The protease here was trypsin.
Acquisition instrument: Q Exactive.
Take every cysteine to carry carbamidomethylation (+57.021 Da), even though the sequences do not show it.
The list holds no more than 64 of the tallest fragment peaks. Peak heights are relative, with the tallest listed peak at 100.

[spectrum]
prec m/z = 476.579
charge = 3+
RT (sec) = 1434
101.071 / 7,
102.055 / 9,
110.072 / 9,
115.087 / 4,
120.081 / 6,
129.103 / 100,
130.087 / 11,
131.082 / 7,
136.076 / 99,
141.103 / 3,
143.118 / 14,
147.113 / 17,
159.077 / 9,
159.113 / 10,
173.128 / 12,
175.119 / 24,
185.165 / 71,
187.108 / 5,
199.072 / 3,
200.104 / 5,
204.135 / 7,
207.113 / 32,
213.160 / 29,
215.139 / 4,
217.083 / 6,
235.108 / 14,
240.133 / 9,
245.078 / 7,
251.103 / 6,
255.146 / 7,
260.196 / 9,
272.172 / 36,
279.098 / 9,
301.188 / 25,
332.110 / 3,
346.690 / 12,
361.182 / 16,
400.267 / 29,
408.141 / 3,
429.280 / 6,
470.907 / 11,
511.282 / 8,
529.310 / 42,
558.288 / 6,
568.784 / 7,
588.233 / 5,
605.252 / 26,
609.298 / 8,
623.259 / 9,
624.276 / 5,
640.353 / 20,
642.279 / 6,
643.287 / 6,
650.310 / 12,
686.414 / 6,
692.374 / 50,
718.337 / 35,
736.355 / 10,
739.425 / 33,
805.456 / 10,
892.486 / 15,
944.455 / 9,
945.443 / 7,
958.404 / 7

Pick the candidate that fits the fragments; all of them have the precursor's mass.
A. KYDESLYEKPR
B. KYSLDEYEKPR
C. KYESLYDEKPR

Choice A, KYDESLYEKPR. Matches among the b and y ions: 12 for A, 9 for B and 6 for C.

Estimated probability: 99%
Matched peaks:
  136.08 immonium Y
  692.37 y5
  529.31 y4
  272.17 y2
  718.34 b6-H2O
  400.27 y3
  605.25 b5-H2O
  175.12 y1
  892.49 y7
  650.31 y10^2
  346.69 y5^2
  470.91 prec-NH3^3
  736.36 b6
  805.46 y6
  279.10 internal YD
  623.26 b5
  102.06 immonium E
  245.08 internal DE
  568.78 y9^2
  255.15 y2-NH3
  217.08 internal ES
  251.10 internal YD-CO
  332.11 internal DES
  199.07 internal ES-H2O
  408.14 internal YDE